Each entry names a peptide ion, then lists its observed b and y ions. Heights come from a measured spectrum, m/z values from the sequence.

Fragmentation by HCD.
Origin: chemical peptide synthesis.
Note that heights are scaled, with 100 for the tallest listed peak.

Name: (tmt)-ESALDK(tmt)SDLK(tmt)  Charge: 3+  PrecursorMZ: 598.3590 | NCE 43
359.213   57 b(1)
376.276   69 y(1)
446.245   41 b(2)
489.360   100 y(2)
517.282   45 b(3)
524.842   49 y(5)(2+)
551.829   3 b(6)(2+)
582.355   7 y(6)(2+)
595.345   3 b(7)(2+)
604.387   16 y(3)
630.366   22 b(4)
652.859   48 b(8)(2+)
674.416   6 y(8)(2+)
691.419   27 y(4)
709.401   4 b(9)(2+)
717.932   13 y(9)(2+)
745.393   65 b(5)

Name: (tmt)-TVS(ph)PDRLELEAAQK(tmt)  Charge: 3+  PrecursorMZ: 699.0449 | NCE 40
331.218   23 b(1)
376.276   100 y(1)
430.286   12 b(2)
504.334   22 y(2)
575.371   19 y(3)
643.885   21 y(9)(2+)
646.409   17 y(4)
749.925   25 y(11)(2+)
775.451   10 y(5)
888.535   13 y(6)
1130.662   7 y(8)

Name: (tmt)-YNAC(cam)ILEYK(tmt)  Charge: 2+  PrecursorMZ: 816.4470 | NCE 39
376.276   76 y(1)
393.234   66 b(1)
507.276   68 b(2)
539.339   90 y(2)
578.314   44 b(3)
668.382   48 y(3)
738.344   100 b(4)
781.466   52 y(4)
851.428   54 b(5)
894.550   18 y(5)
964.512   36 b(6)
1054.580   12 y(6)
1093.555   31 b(7)
1125.618   9 y(7)
1239.661   11 y(8)
1256.618   5 b(8)

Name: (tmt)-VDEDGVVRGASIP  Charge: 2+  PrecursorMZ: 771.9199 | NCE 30
116.071   8 y(1)
229.155   2 y(2)
329.239   13 b(1)
444.266   26 b(2)
550.291   16 y(11)(2+)
573.308   7 b(3)
578.812   2 b(9)(2+)
600.346   4 y(6)
614.330   6 b(10)(2+)
657.846   32 b(11)(2+)
688.335   46 b(4)
714.388   100 b(12)(2+)
745.357   3 b(5)
844.425   10 b(6)
855.505   42 y(9)
943.493   6 b(7)
970.532   5 y(10)
1099.574   15 y(11)
1214.601   11 y(12)
1314.685   3 b(11)
1427.769   1 b(12)

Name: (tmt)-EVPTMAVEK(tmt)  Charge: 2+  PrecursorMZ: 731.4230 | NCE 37
359.213   100 b(1)
376.276   37 y(1)
458.281   58 b(2)
502.786   1 y(7)(2+)
505.318   24 y(2)
555.334   3 b(3)
604.387   14 y(3)
656.382   7 b(4)
675.424   15 y(4)
787.422   8 b(5)
806.464   8 y(5)
858.459   11 b(6)
907.512   6 y(6)
957.528   5 b(7)
1004.565   46 y(7)
1086.570   4 b(8)
1103.633   8 y(8)

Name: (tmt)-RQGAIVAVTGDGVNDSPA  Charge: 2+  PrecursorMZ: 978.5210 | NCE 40
187.108   100 y(2)
274.140   8 y(3)
386.271   12 b(1)
514.330   2 b(2)
563.351   9 b(9)(2+)
571.351   2 b(3)
591.861   5 b(10)(2+)
642.388   9 b(4)
649.375   27 b(11)(2+)
677.886   14 b(12)(2+)
755.473   15 b(5)
784.441   1 b(14)(2+)
841.955   4 b(15)(2+)
854.541   12 b(6)
925.578   20 b(7)
1024.646   6 b(8)
1125.694   2 b(9)
1182.716   3 b(10)
1297.743   20 b(11)
1354.764   6 b(12)
1682.902   3 b(15)